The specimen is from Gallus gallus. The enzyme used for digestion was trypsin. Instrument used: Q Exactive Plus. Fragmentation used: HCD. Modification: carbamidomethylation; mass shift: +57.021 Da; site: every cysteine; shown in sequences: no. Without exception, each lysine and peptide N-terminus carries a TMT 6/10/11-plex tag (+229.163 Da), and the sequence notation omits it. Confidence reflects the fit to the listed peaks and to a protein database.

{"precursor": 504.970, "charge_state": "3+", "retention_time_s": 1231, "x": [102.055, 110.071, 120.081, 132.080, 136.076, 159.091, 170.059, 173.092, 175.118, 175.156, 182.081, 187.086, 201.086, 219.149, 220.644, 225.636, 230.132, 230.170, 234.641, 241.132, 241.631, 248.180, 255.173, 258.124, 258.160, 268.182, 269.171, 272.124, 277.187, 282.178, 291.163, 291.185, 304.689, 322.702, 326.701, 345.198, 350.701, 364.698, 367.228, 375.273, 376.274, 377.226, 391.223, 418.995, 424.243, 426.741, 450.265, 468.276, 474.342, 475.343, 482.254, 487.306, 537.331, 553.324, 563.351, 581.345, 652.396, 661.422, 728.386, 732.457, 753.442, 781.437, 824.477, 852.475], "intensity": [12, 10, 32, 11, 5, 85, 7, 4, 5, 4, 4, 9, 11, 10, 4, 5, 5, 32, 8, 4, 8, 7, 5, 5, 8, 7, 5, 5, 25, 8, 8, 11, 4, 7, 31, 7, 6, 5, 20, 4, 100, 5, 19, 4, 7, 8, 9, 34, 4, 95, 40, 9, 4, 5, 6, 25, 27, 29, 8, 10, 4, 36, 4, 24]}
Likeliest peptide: HTLAEAWVK, secure
Modified residues: only the fixed ones
Formula: C65[13C]8H115N15[15N]2O17
Bond coverage: 8 of 8
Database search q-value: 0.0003
Source protein: 60S ribosomal export protein NMD3 (NMD3, E1BTL9)
Location: 340-348
Taxon: Gallus gallus
Order not fixed by the main ion series: none
Marked peaks: y1 = 376.274, y2 = 475.343, y3 = 661.422, y4 = 732.457, b1 = 367.228, b2 = 468.276, b2++ = 234.641, b3++ = 291.185, b4 = 652.396, b4++ = 326.701, b5 = 781.437, b5++ = 391.223, b6 = 852.475, b6++ = 426.741, y3-NH3++ = 322.702, b2-H2O = 450.265, b2-H2O++ = 225.636, b3-H2O = 563.351, b3-H2O++ = 282.178, a5 = 753.442, a6 = 824.477, internal-AE-CO = 173.092, internal-AE = 201.086, internal-AW = 258.124, internal-AEA = 272.124, imm(E) = 102.055, imm(H) = 110.071, imm(W) = 159.091, tag ion = 230.170